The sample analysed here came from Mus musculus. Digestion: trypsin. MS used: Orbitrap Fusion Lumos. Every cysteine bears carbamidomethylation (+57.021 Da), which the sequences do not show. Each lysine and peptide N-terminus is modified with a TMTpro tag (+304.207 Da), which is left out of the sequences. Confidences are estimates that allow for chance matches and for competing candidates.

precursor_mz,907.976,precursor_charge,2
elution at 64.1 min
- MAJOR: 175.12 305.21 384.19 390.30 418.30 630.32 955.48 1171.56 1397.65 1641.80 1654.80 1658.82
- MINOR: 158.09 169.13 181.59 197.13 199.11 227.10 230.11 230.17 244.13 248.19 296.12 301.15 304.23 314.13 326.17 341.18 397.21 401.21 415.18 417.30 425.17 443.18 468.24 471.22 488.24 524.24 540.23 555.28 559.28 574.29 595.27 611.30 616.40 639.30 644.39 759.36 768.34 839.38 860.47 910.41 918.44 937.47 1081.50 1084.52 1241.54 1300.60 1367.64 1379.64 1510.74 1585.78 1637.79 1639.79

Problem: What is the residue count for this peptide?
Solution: It contains 14 residues.

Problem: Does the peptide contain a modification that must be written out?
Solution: Negative.

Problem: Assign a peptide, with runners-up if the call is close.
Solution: LPESEPVEAASPER
Confidence in the match: almost certain

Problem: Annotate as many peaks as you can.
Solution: 158.09 y1-NH3, 169.13 internal-PV-CO, 175.12 y1, 197.13 internal-PV, 199.11 internal-PE-CO, 227.10 internal-PE, 230.11 internal-AAS, 296.12 internal-PES-H2O, 305.21 tag ion, 314.13 internal-PES, 326.17 internal-EPV, 384.19 y3-NH3, 390.30 a1, 397.21 internal-PVEA, 401.21 y3, 418.30 b1, 443.18 internal-PESE, 468.24 internal-PVEAA, 471.22 y4-NH3, 488.24 y4, 540.23 internal-PESEP, 555.28 internal-PVEAAS, 559.28 y5, 616.40 a3, 630.32 y6, 639.30 internal-PESEPV, 644.39 b3, 759.36 y7, 860.47 b5, 937.47 y9-H2O, 955.48 y9, 1084.52 y10, 1171.56 y11, 1300.60 y12, 1379.64 y13-H2O, 1397.65 y13

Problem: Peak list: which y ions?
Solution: y1, y3, y4, y5, y6, y7, y9, y10, y11, y12 and y13.

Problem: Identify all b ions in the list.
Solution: b1, b3 and b5.

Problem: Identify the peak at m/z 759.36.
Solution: m/z 759.36 is labelled y7, which refers to the last 7 residues (EAASPER), charge 1+.

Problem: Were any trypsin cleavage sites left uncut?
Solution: None.